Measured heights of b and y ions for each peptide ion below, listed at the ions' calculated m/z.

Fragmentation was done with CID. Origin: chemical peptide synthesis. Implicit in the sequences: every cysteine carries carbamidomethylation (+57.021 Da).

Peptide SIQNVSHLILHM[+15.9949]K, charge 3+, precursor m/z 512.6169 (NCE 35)
147.113 1 y1
201.123 6 b2
216.107 1 y3^2+
272.649 1 y4^2+
294.148 1 y2
329.182 2 b3
329.191 2 y5^2+
383.696 1 b7^2+
431.207 2 y3
440.238 11 b8^2+
443.225 1 b4
454.263 2 y7^2+
496.780 3 b9^2+
497.779 13 y8^2+
542.293 2 b5
544.291 4 y4
547.313 3 y9^2+
553.322 1 b10^2+
604.334 21 y10^2+
621.851 2 b11^2+
629.325 1 b6
657.375 2 y5
668.364 100 y11^2+
695.369 3 b12^2+
724.906 1 y12^2+
766.384 1 b7
770.459 1 y6
879.468 1 b8
907.518 1 y7
992.552 1 b9
994.550 1 y8
1105.636 1 b10

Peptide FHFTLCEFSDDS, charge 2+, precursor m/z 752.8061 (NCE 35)
221.077 2 y2
285.135 4 b2
336.104 3 y3
403.686 1 b6^2+
423.136 13 y4
432.203 4 b3
468.208 1 b7^2+
533.251 7 b4
541.742 5 b8^2+
570.204 22 y5
585.258 8 b9^2+
642.771 16 b10^2+
646.335 28 b5
679.272 2 y11^2+
699.247 15 y6
700.285 100 b11^2+
806.365 32 b6
859.277 26 y7
935.408 50 b7
972.362 6 y8
1073.409 3 y9
1082.476 75 b8
1169.508 22 b9
1220.478 3 y10
1284.535 18 b10
1357.536 1 y11
1399.562 1 b11

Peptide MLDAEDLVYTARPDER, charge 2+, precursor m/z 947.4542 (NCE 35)
304.162 46 y2
360.159 1 b3
419.188 1 y3
431.196 2 b4
504.249 2 y8^2+
516.241 8 y4
553.783 1 y9^2+
560.238 2 b5
610.325 30 y10^2+
667.839 13 y11^2+
672.342 3 y5
675.265 5 b6
732.360 2 y12^2+
738.364 1 b13^2+
743.379 3 y6
767.878 94 y13^2+
788.349 3 b7
795.877 1 b14^2+
825.392 11 y14^2+
844.427 7 y7
881.934 2 y15^2+
887.418 3 b8
1007.490 7 y8
1050.481 1 b9
1106.559 3 y9
1151.529 1 b10
1219.643 6 y10
1222.566 1 b11
1334.670 2 y11
1378.667 12 b12
1463.713 1 y12
1475.720 1 b13
1534.750 1 y13
1590.747 100 b14
1649.777 8 y14
1719.789 8 b15

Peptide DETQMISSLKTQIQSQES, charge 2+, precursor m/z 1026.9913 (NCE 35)
346.124 2 b3
363.151 2 y3
450.183 6 y4
474.183 3 b4
567.279 5 b10^2+
578.242 9 y5
581.309 1 y10^2+
605.224 9 b5
668.341 2 y12^2+
691.326 7 y6
718.308 11 b6
724.883 3 y13^2+
738.374 5 b13^2+
790.403 4 y14^2+
802.403 6 b14^2+
805.340 8 b7
819.384 7 y7
845.919 7 b15^2+
854.433 8 y15^2+
892.372 16 b8
904.957 11 y16^2+
909.949 17 b16^2+
920.432 13 y8
969.478 31 y17^2+
974.470 100 b17^2+
1005.456 23 b9